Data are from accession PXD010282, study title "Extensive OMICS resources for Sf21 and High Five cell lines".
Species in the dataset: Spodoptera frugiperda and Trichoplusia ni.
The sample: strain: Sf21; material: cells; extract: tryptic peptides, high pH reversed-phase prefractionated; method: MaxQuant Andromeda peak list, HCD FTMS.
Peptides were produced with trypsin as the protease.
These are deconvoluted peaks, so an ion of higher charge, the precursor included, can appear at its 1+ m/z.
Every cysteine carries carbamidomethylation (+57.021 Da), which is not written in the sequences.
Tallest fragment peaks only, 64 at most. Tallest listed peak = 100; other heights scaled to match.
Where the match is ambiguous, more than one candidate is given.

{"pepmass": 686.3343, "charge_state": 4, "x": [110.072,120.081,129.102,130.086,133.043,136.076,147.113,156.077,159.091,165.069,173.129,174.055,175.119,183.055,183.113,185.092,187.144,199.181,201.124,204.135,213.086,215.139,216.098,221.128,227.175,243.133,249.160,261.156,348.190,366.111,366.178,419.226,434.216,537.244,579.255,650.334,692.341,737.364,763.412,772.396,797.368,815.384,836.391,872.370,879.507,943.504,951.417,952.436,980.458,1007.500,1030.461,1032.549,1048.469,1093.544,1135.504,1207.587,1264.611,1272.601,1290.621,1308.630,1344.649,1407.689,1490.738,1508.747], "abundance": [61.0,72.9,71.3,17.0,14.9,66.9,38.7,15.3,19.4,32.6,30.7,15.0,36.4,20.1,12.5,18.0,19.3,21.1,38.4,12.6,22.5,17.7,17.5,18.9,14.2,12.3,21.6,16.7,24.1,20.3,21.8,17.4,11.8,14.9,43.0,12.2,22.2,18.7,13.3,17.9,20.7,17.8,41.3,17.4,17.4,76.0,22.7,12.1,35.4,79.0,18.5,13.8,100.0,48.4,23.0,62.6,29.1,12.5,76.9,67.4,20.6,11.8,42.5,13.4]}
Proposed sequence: IN[+0.9840]HLGHSGYLNTVTVSPDGSLCASGGK, probability 0.95
Formula: C116H184N34O41S | Calculated monoisotopic mass: 2741.3079 Da | Precursor error: +0.1 ppm | Share of listed intensity explained: 57% | Protein match: Small ribosomal subunit protein RACK1 (LOC118272196, A0A2H1WAA4) | Protein's organism: Spodoptera frugiperda | Neutral mass: 2741.308 Da | Order taken from the database: I1-H3, L4-Y9, G19-S20
Fragment annotation:
ion	m/z
immonium H	110.072
y1-H2O	129.102
y1-NH3	130.086
immonium C(cam)	133.043
immonium Y	136.076
y1	147.113
internal SP	185.092
a2	201.124
y2	204.135
internal PD	213.086
internal NT	216.098
y3	261.156
y4	348.190
b3	366.178
y5	419.226
y6	579.255
y7	692.341
y9	836.391
y10	951.417
b9	980.458
y11-H2O	1030.461
y11	1048.469
b10	1093.544
y12	1135.504
b11	1207.587
b12-H2O	1290.621
b12	1308.630
b13	1407.689
b14-H2O	1490.738
b14	1508.747